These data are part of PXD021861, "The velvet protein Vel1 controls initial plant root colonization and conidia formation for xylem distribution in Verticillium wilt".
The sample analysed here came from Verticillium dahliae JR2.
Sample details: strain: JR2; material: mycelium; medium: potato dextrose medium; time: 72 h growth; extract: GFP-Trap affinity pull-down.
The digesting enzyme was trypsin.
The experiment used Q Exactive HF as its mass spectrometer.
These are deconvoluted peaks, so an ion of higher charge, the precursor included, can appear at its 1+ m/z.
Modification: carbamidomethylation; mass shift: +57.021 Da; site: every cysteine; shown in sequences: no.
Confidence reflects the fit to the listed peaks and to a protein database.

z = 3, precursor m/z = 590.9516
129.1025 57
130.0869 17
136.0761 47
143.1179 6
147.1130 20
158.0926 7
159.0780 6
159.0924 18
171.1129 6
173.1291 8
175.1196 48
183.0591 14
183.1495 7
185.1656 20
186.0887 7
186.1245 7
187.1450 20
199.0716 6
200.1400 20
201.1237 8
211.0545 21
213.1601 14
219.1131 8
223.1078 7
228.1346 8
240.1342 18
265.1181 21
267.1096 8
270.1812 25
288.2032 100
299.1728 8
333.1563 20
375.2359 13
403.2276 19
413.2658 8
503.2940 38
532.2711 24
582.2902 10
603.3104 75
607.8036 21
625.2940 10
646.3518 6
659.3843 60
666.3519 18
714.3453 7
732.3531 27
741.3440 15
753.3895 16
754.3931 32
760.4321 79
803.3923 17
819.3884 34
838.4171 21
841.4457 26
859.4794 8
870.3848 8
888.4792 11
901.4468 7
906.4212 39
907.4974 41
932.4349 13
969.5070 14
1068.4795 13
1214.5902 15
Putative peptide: EKEYTTLSSEAEDLR
Probability: 0.99
Chemical formula: C74H119N19O31; Mass error: +0.6 ppm; Explained intensity: 33%; Backbone bonds with an ion: 8 of 14; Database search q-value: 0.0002; Measured neutral mass: 1769.833 Da
Fragment ions:
129.1025 57 ?
130.0869 17 ?
136.0761 47 imm. Y
143.1179 6 ?
147.1130 20 ?
158.0926 7 y1-NH3
159.0780 6 ?
159.0924 18 ?
171.1129 6 ?
173.1291 8 ?
175.1196 48 y1
183.0591 14 ?
183.1495 7 ?
185.1656 20 ?
186.0887 7 ?
186.1245 7 ?
187.1450 20 ?
199.0716 6 ?
200.1400 20 ?
201.1237 8 ?
211.0545 21 ?
213.1601 14 ?
219.1131 8 ?
223.1078 7 ?
228.1346 8 ?
240.1342 18 b2-H2O
265.1181 21 ?
267.1096 8 ?
270.1812 25 ?
288.2032 100 y2
299.1728 8 ?
333.1563 20 ?
375.2359 13 ?
403.2276 19 y3
413.2658 8 ?
503.2940 38 ?
532.2711 24 y4
582.2902 10 ?
603.3104 75 y5
607.8036 21 ?
625.2940 10 ?
646.3518 6 ?
659.3843 60 ?
666.3519 18 ?
714.3453 7 y6-H2O
732.3531 27 y6
741.3440 15 ?
753.3895 16 ?
754.3931 32 ?
760.4321 79 ?
803.3923 17 ?
819.3884 34 y7
838.4171 21 ?
841.4457 26 ?
859.4794 8 ?
870.3848 8 ?
888.4792 11 ?
901.4468 7 ?
906.4212 39 y8
907.4974 41 ?
932.4349 13 ?
969.5070 14 ?
1068.4795 13 ?
1214.5902 15 ?